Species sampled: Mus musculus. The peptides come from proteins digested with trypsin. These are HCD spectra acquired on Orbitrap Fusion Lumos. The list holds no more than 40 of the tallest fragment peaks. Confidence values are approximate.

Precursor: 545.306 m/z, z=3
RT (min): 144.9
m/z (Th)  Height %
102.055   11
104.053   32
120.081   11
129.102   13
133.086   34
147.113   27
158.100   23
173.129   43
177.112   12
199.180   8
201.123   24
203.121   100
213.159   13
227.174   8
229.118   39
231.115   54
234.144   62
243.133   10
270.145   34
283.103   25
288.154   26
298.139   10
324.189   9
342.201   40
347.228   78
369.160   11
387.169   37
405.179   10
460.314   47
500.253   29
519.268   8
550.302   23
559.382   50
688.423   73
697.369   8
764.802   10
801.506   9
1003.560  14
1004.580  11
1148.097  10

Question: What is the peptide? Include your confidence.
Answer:
* MVSSIIDSLEVILSK - 99%

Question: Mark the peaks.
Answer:
- 102.055: imm. E
- 104.053: imm. M
- 129.102: y(1)-H2O
- 147.113: y(1)
- 173.129: SI-CO internal
- 199.180: II-CO internal
- 201.123: SI internal
- 203.121: a(2)
- 213.159: VI internal
- 227.174: II internal
- 229.118: ID internal
- 231.115: b(2)
- 234.144: y(2)
- 243.133: LE internal
- 270.145: SSI-H2O internal
- 288.154: SSI internal
- 342.201: IID internal
- 347.228: y(3)
- 387.169: b(4)-H2O
- 405.179: b(4)
- 460.314: y(4)
- 500.253: b(5)-H2O
- 559.382: y(5)
- 688.423: y(6)
- 801.506: y(7)
- 1003.560: y(9)

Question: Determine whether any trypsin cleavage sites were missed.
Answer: No, none.

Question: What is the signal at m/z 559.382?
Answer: The peak at m/z 559.382 comes from y(5), that is, the last 5 residues (VILSK), charge 1+.

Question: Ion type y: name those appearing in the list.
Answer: y1, y2, y3, y4, y5, y6, y7 and y9.